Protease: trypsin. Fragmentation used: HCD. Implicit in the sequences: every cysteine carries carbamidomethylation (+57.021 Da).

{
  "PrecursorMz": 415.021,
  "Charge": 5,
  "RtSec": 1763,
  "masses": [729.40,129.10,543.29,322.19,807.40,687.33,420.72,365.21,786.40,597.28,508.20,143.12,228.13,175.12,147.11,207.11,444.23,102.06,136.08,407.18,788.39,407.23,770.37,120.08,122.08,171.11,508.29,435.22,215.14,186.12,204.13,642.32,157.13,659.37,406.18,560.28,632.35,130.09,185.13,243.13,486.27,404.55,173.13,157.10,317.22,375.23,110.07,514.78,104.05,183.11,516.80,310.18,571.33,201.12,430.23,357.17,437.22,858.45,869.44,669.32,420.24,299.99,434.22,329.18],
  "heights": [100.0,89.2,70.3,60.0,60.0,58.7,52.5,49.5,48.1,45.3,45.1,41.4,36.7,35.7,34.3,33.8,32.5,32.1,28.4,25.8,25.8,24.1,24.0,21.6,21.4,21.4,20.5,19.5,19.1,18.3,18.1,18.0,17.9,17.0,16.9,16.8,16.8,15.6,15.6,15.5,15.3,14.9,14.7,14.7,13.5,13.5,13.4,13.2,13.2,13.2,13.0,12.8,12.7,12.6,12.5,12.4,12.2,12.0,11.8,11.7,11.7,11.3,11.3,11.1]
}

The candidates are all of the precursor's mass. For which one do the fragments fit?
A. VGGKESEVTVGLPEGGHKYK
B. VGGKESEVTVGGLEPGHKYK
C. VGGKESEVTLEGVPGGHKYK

Candidate B.

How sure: firm
Assignments: y1 at 147.11, y2 at 310.18, y5 at 632.35, y6 at 729.40, y6²⁺ at 365.21, y7 at 858.45, y8²⁺ at 486.27, y9²⁺ at 514.78, y10²⁺ at 543.29, b2 at 157.10, b7 at 687.33, b8 at 786.40, b9²⁺ at 444.23, y1-NH3 at 130.09, y7-H2O²⁺ at 420.72, b7-H2O at 669.32, b9-H2O at 869.44, b9-H2O²⁺ at 435.22, a2 at 129.10, a3 at 186.12, int GL-CO at 143.12, int GL at 171.11, int VT-CO at 173.13, int VT-H2O at 183.11, int VT at 201.12, int LE-CO at 215.14, int GGL at 228.13, int LE at 243.13, int GGLE at 357.17, int PGHK at 420.24, imm E at 102.06, imm H at 110.07, imm Y at 136.08